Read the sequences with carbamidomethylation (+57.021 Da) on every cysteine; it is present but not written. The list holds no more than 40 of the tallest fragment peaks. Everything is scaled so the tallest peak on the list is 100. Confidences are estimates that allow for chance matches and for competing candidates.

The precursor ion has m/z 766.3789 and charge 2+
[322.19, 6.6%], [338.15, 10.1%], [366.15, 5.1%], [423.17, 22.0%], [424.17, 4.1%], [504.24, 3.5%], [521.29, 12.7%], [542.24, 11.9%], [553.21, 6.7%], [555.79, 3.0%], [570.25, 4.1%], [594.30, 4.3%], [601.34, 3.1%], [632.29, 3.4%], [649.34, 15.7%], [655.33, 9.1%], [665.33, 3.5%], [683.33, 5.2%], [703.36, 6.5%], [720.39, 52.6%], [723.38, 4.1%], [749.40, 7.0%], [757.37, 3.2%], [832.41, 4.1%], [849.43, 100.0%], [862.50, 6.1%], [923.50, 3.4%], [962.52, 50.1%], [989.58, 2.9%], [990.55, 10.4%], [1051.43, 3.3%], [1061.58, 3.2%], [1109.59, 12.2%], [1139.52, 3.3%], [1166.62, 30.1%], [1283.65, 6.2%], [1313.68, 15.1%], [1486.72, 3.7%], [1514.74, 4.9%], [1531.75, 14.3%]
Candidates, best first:
#1 W(+31.99)FGFLEAQQAFR: fairly high
Chemical formula: C73H98N18O19
Theoretical neutral mass: 1530.7256 Da
Precursor mass error: +11.5 ppm
Intensity explained: 82%
Bond coverage: 10 of 11
Source protein: Bifunctional glutamate/proline--tRNA ligase (Eprs1, Q8CGC7)
Peaks accounted for: y2 322.19, y4 521.29, y5 649.34, y6 720.39, y7 849.43, y8 962.52, y9 1109.59, y10 1166.62, y11 1313.68, b2 366.15, b3 423.17, b4 570.25, b5 683.33, b9 1139.52, y6-NH3 703.36, y7-NH3 832.41, a2 338.15, a4 542.24, a5 655.33, parent-H2O(2+) 757.37, parent 1531.75

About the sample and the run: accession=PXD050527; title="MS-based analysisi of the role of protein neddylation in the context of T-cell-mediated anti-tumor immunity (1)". This one is from Mus musculus. The study asks how protein neddylation (NEDD8 conjugation, dependent on NAE1) shapes CD8+ T-cell anti-tumor function. Proteomes of activated NAE1-knockout CD8+ T cells and of CD8+ T cells treated with the neddylation inhibitor MLN4924 were compared with controls, and NEDD8 interactors were examined. Sample details: extract: SDS-PAGE lane, in-gel tryptic digest. Enzyme used for proteolysis: trypsin. Recorded on timsTOF Pro.